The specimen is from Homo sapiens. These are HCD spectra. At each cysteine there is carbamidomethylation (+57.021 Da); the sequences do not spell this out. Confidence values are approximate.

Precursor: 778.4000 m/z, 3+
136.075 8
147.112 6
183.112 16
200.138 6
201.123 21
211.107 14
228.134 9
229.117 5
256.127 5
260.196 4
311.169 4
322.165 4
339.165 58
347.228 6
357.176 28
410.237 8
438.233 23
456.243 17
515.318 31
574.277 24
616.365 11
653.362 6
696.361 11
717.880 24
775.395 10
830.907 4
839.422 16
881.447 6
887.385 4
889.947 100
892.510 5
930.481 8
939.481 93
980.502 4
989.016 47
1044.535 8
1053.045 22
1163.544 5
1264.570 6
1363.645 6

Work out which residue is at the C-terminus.
That is lysine (K).

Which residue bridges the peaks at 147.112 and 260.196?
The two peaks differ by 113.084; this matches leucine or isoleucine (L/I), residue mass 113.084.

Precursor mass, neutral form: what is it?
In daltons, 2332.178, from (m/z − 1.00728) × 3.

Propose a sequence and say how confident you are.
1. Q(deam)VQVVTQDEREQLYTPASLK	confident, 99%

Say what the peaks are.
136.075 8 Y immonium
147.112 6 y1
183.112 16 ?
200.138 6 internal VQ-28
201.123 21 a2
211.107 14 b2-18
228.134 9 internal VQ
229.117 5 b2
256.127 5 internal PAS
260.196 4 y2
311.169 4 ?
322.165 4 ?
339.165 58 b3-18
347.228 6 y3
357.176 28 b3
410.237 8 ?
438.233 23 b4-18
456.243 17 b4
515.318 31 y5
574.277 24 ?
616.365 11 y6
653.362 6 y11^2+
696.361 11 ?
717.880 24 y12^2+
775.395 10 y13^2+
830.907 4 y14-17^2+
839.422 16 y14^2+
881.447 6 ?
887.385 4 ?
889.947 100 y15^2+
892.510 5 y8
930.481 8 y16-18^2+
939.481 93 y16^2+
980.502 4 y17-17^2+
989.016 47 y17^2+
1044.535 8 y18-17^2+
1053.045 22 y18^2+
1163.544 5 ?
1264.570 6 ?
1363.645 6 ?

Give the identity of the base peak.
m/z 889.947, ion y15^2+, the last 15 residues (TQDEREQLYTPASLK), charge 2+.

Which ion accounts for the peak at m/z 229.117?
The peak at m/z 229.117 is b2: the first 2 residues (QV), charge 1+.

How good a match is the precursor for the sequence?
The m/z should be 778.4043 in theory, so the error is -5.5 ppm.

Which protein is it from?
OX-2 membrane glycoprotein (CD200, P41217), residues 31 to 50.